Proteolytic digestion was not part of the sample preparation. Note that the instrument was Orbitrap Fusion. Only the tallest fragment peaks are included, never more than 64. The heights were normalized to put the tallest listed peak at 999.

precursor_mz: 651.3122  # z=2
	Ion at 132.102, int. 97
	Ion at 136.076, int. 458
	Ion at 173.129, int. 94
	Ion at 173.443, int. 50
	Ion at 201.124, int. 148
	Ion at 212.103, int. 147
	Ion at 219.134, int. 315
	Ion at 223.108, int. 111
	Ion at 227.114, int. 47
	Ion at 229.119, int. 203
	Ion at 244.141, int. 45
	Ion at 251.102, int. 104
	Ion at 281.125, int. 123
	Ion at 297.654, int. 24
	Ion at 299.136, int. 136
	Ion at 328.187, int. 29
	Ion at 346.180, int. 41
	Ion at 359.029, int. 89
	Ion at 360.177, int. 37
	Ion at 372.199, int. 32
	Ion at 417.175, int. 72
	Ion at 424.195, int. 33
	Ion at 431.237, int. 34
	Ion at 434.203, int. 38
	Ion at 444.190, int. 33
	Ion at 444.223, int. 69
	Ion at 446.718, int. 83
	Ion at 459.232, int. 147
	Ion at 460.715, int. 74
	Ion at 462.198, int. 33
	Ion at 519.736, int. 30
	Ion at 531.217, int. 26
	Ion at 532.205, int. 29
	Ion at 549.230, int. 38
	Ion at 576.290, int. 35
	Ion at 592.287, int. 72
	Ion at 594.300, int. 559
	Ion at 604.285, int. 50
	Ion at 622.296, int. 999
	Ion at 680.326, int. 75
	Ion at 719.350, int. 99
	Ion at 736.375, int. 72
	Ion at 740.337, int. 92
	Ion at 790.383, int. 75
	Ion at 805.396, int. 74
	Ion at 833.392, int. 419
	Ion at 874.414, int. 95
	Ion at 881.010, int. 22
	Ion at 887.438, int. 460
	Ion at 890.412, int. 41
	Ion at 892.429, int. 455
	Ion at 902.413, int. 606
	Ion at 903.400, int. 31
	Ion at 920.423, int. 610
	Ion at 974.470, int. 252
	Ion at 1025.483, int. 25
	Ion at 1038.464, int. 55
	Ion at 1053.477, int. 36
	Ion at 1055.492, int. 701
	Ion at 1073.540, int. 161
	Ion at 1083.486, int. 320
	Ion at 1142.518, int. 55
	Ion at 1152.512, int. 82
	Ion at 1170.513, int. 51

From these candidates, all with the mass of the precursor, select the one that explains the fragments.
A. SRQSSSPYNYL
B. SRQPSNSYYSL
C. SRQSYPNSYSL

Selected: C, SRQSYPNSYSL.

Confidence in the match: very high
Annotation: 622.296 [b5] | 1055.492 [a9] | 920.423 [b8] | 902.413 [b8-H2O] | 594.300 [a5] | 136.076 [immonium Y] | 892.429 [a8] | 833.392 [b7] | 1083.486 [b9] | 219.134 [y2] | 201.124 [y2-H2O] | 212.103 [internal PN] | 459.232 [b4] | 299.136 [internal PNS] | 281.125 [internal PNS-H2O] | 223.108 [internal SY-CO] | 251.102 [internal SY] | 719.350 [b6] | 132.102 [y1] | 1152.512 [b10-H2O] | 680.326 [y6] | 805.396 [a7] | 460.715 [b8 2+] | 1142.518 [a10] | 1170.513 [b10] | 604.285 [b5-H2O] | 227.114 [b2-NH3] | 244.141 [b2] | 549.230 [internal PNSYS] | 360.177 [b6 2+] | 431.237 [a4] | 462.198 [internal SYPN] | 372.199 [b3] | 903.400 [b8-NH3]